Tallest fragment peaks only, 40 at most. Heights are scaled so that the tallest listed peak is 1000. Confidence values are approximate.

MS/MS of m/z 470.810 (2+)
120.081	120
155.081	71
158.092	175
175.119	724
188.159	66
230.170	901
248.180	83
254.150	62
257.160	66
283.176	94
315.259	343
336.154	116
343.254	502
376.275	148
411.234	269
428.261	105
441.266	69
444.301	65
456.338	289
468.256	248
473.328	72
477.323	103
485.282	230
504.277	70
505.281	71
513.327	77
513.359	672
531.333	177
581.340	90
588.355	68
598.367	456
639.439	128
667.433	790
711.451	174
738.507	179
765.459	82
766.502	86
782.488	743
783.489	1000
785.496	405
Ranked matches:
  [TMT6plex]-ILGPGVR (prob. 0.99)
Chemical formula: C40[13C]4H78N11[15N]O10
Calculated mass: 939.6068 Da
Matched intensity: 63%
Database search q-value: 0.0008
From protein: LD15494p (Dmel\CG6321, Q9VTD9)
Location: 256-262
Order not shown by the fragments: P4-G5
Marked peaks:
175.119: y1
428.261: y4
485.282: y5
598.367: y6
343.254: b1
456.338: b2
513.359: b3
667.433: b5
766.502: b6
158.092: y1-NH3
257.160: y2-NH3
411.234: y4-NH3
468.256: y5-NH3
581.340: y6-NH3
315.259: a1
639.439: a5
738.507: a6
155.081: int GP
254.150: int PGV
230.170: tag ion

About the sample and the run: Species sampled: Drosophila melanogaster. Sample conditions: run type: fraction series; strain: w1118; material: thorax (skeletal muscle), male; mixed conditions: age 1 week and 8 weeks; fraction: 6. Enzyme used for proteolysis: trypsin. The peptide ions were fragmented by HCD; the mass spectrometer was Orbitrap Fusion.